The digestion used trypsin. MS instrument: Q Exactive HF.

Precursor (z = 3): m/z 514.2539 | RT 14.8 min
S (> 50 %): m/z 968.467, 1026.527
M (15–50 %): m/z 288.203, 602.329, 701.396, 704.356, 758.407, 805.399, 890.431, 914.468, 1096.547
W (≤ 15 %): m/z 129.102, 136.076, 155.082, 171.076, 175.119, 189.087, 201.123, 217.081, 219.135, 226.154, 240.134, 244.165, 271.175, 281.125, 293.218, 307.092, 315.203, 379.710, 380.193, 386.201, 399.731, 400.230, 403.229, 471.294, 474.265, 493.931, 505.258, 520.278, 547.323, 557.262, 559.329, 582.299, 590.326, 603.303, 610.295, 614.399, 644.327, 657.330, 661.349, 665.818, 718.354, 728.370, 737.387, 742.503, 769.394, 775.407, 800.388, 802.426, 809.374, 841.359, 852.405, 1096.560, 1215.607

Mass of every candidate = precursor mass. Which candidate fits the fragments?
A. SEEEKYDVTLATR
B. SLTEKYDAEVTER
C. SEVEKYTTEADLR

C, that is, SEVEKYTTEADLR.

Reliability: 0.99
Annotated peaks: y8 at 968.467 | y7 at 805.399 | y2 at 288.203 | y6 at 704.356 | y5 at 603.303 | a2 at 189.087 | y4 at 474.265 | b2 at 217.081 | y9 at 1096.560 | y1 at 175.119 | VEKY internal at 520.278 | y3 at 403.229 | immonium Y at 136.076 | y3-NH3 at 386.201 | y2-NH3 at 271.175